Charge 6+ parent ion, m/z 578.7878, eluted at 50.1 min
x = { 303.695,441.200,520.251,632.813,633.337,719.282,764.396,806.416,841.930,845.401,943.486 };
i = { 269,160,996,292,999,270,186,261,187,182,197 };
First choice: ARYELPDLDYDYSALAPHISGEINELHHTK, probability 0.60
Precursor neutral mass: 3466.683 Da
Peak identities:
764.40  y6
632.81  y11++
806.42  y14++ +PHI
841.93  y15++ +A
520.25  b4
633.34  b5 +L
845.40  b7 +PD
719.28  int. PDLDYD

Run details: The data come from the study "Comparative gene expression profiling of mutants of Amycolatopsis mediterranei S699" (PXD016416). Sample from Amycolatopsis mediterranei S699. Sample details: material: cells. The proteins were cleaved with trypsin. Acquired on Q Exactive.